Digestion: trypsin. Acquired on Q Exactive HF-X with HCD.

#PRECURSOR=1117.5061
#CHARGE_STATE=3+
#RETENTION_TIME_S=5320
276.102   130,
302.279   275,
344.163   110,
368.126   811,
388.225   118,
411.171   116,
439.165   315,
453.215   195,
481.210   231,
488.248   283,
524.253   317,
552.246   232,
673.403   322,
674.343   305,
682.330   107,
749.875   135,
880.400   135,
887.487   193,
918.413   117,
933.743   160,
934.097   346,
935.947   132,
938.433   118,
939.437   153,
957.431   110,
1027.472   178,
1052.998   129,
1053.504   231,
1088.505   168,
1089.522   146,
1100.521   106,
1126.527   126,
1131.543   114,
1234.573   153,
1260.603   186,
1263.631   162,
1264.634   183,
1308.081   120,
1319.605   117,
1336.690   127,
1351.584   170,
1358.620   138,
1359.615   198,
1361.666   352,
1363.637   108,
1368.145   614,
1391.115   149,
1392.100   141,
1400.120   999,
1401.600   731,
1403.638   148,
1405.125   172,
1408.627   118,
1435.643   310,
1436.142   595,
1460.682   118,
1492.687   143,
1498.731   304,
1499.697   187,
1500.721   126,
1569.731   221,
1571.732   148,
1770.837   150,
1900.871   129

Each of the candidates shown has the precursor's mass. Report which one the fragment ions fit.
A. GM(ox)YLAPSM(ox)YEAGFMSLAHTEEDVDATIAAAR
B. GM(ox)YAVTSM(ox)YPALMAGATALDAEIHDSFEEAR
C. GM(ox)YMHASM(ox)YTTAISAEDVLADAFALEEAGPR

A, that is, GM(ox)YLAPSM(ox)YEAGFMSLAHTEEDVDATIAAAR.

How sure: 0.99
Peak labels:
m/z 368.13: b3
m/z 388.23: y4
m/z 453.22: a4
m/z 481.21: b4
m/z 488.25: b5-CH4SO
m/z 524.25: a5
m/z 552.25: b5
m/z 673.40: y7
m/z 749.88: y14++
m/z 887.49: y9
m/z 1053.00: y20++
m/z 1053.50: y20++ iso1
m/z 1088.51: y21++
m/z 1131.54: y11
m/z 1234.57: y23++
m/z 1260.60: y12
m/z 1308.08: y24++
m/z 1319.61: y25-CH4SO++
m/z 1351.58: y25++
m/z 1361.67: y13
m/z 1391.12: y26-H2O++
m/z 1400.12: y26++
m/z 1403.64: y27-CH4SO++
m/z 1435.64: y27++
m/z 1436.14: y27++ iso1
m/z 1498.73: y14
m/z 1569.73: y15
m/z 1900.87: y18